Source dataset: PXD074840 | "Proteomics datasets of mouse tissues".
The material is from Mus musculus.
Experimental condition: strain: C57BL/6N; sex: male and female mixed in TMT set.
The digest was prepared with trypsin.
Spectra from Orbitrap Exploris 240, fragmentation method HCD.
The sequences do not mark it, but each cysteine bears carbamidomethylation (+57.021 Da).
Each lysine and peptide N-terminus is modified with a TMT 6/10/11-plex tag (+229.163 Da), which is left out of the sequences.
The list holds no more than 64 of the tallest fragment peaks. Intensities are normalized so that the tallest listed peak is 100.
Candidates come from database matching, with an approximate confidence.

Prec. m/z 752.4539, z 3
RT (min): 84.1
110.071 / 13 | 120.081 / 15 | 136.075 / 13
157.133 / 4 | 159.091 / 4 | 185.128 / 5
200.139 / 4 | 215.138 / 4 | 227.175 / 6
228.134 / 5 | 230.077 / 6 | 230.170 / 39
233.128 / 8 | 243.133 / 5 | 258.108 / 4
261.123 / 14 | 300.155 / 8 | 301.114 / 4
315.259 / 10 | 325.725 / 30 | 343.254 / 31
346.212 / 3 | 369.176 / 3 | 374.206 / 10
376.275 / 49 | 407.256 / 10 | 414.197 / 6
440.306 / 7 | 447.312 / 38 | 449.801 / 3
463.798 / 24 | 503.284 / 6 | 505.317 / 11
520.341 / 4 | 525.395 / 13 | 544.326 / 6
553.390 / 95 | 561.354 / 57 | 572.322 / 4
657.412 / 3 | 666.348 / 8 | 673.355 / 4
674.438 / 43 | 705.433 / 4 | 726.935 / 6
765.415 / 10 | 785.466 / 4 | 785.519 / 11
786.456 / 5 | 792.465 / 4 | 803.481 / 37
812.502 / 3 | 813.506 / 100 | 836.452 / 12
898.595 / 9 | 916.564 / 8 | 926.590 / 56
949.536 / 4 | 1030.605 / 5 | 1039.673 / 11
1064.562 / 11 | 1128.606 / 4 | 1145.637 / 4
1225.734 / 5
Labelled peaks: 136.075: immonium Y, 157.133: internal LA-CO, 185.128: internal LA, 200.139: internal NL-CO, 215.138: internal LE-CO, 227.175: internal IL, 228.134: internal NL, 230.077: internal DN, 230.170: whole tag, 233.128: internal PY-CO, 243.133: internal LE, 261.123: internal PY, 300.155: internal LAD, 301.114: internal ADN, 315.259: a1, 343.254: b1, 374.206: internal IPY, 376.275: y1, 414.197: internal LADN, 440.306: b2, 447.312: y2, 525.395: a3, 544.326: y3-NH3, 553.390: b3, 561.354: y3, 657.412: y4-NH3, 673.355: internal PYILAD, 674.438: y4, 785.466: y5-H2O, 786.456: y5-NH3, 803.481: y5, 813.506: b5, 898.595: a6, 916.564: y6, 926.590: b6, 1030.605: y7, 1039.673: b7, 1128.606: y8-NH3, 1145.637: y8, 1225.734: b9
Putative IDs: {"LPIPYILADNLELNAK": "confident, 99%"}
Chemical formula: C100[13C]8H177N21[15N]2O28
Calculated monoisotopic mass: 2254.3343 Da
Intensity explained: 78%
Cleavages seen: 14 of 15
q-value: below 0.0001
Organism: Mus musculus
Residues whose order the peaks leave open: P4-Y5
Likely co-fragmented peptide: LCYVALDFEQEMATAASSSSLEK (4+, m/z 752.88): 503.284: b2, 505.317: y2, 666.348: b3, 705.433: y4, 765.415: b4, 792.465: y5, 836.452: b5, 949.536: b6, 1064.562: b7